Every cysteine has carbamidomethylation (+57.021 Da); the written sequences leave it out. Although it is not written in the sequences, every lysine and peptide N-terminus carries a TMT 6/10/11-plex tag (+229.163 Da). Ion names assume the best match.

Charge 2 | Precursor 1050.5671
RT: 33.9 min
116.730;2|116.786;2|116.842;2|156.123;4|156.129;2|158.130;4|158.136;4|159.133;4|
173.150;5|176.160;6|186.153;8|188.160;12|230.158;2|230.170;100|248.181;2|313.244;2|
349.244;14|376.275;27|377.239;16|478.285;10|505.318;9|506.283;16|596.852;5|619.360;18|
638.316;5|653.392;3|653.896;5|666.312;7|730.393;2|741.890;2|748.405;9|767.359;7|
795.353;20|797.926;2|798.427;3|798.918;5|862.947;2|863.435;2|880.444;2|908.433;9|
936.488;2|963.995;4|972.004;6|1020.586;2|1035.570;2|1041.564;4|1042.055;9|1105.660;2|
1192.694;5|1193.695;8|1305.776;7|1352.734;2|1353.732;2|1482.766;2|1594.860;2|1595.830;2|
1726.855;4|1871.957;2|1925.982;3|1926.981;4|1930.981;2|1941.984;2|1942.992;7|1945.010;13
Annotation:
376.275 y1 +K
505.318 y2 +E
619.360 y3 +N
748.405 y4 +E
1105.660 y5 +K
1192.694 y6 +S
596.852 y6^2
1305.776 y7 +I
653.392 y7^2
1594.860 y9 +CE
797.926 y9^2
377.239 b1 +F
506.283 b2 +E
666.312 b3 +C
795.353 b4 +E
908.433 b5 +I
1352.734 b7 +SK
1595.830 b9 +EN
730.393 y4-H2O
349.244 a1
478.285 a2
638.316 a3
767.359 a4
880.444 a5
1041.564 precursor-H2O^2
1042.055 precursor-NH3^2
230.170 tag ion
798.427 y9^2 13C
1353.732 b7 13C
Peptide candidates:
* FECEISKENEK: 99%
PTMs: only the fixed ones
Formula: C83[13C]12H153N18[15N]3O29S
Calculated monoisotopic mass: 2099.1177 Da
Cleavages seen: 10 of 10
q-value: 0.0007

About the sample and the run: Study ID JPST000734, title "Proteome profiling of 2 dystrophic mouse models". Species sampled: Mus musculus. Recorded for this sample: strain: C57BL/6 background; material: tibialis anterior muscle; health: mixed: healthy and Duchenne muscular dystrophy models; multiplexed genotypes: wild type, mdx, mdx52 (3 mice each); fraction: IEF fraction 50. The digest was prepared with trypsin. Spectra were recorded on Q Exactive using HCD fragmentation.